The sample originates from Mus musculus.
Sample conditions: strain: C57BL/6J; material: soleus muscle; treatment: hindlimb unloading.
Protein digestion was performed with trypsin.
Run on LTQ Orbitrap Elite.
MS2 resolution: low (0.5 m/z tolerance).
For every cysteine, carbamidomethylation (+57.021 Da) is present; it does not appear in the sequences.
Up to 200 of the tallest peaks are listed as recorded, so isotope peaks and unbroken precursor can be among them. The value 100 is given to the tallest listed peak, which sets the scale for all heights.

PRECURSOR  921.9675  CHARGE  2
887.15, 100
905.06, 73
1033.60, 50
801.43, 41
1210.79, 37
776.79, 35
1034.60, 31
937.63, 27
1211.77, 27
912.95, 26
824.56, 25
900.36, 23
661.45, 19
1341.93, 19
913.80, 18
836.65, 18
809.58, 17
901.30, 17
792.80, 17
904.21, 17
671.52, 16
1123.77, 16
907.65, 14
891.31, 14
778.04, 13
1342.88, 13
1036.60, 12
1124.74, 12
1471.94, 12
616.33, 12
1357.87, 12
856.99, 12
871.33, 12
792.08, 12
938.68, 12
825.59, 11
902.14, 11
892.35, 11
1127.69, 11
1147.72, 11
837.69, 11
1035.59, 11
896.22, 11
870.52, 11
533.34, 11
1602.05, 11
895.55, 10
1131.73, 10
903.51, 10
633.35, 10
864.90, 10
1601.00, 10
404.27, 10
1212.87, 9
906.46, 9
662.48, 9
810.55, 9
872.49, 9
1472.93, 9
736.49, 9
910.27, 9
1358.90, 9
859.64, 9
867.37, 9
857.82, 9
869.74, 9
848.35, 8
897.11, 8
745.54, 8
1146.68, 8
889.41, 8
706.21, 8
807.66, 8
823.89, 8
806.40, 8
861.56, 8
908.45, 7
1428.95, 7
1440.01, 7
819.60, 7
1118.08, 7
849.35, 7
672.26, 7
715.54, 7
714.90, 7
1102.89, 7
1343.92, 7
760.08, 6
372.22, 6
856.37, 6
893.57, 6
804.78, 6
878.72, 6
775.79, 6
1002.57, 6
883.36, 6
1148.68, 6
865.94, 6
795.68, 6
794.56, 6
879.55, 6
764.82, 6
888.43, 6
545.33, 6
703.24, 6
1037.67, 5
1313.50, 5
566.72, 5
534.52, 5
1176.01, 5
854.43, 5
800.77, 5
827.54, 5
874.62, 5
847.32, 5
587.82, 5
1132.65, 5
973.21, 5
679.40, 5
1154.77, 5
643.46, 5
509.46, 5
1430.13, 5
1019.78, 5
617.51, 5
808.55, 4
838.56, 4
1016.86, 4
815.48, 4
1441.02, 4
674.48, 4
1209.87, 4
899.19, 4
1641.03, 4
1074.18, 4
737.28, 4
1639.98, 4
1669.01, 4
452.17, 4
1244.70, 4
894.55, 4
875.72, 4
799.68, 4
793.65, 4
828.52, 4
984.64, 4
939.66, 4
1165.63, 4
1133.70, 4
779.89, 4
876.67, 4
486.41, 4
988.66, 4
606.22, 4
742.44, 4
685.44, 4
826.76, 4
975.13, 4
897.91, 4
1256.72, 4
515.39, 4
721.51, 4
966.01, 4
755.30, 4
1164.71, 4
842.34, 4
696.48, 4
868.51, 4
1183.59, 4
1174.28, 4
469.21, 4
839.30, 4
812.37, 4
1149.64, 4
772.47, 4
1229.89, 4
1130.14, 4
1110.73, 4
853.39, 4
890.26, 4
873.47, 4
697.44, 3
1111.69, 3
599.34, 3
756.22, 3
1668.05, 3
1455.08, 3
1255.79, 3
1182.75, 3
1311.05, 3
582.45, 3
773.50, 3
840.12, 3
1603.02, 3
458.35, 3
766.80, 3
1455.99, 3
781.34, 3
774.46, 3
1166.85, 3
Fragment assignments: y4 at 404.27 | y5 at 533.34 | y6 at 661.45 | y7 at 824.56 | y8 at 937.63 | y9 at 1036.60 | y10 at 1123.77 | y11 at 1210.79 | y12 at 1357.87 | y13 at 1471.94 | y13²⁺ at 736.49 | y14 at 1601.00 | b3 at 372.22 | b5 at 633.35 | b8 at 906.46 | b14 at 1639.98 | y5-H2O at 515.39 | y6-H2O at 643.46 | b5-NH3 at 616.33 | b8-H2O at 888.43 | b8-NH3 at 889.41 | b9-NH3 at 1002.57 | b10-H2O at 1164.71 | b10-NH3 at 1165.63 | a4 at 458.35 | p-H2O²⁺ at 912.95 | b5-NH3 13C at 617.51 | y6 13C at 662.48 | y7 13C at 825.59 | b8-NH3 13C at 890.26 | y8 13C at 938.68 | y9 13C at 1037.67 | y10 13C at 1124.74 | y11 13C at 1211.77 | y12 13C at 1358.90 | y13 13C at 1472.93 | y14 13C at 1602.05 | b14 13C at 1641.03
Proposed sequence: NQENFSSVLYKESLGK
Match confidence: 0.99
Mods: none
Formula: C81H127N21O28
Mass error: +2.4 ppm
Explained intensity: 24%
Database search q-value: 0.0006
Protein's organism: Mus musculus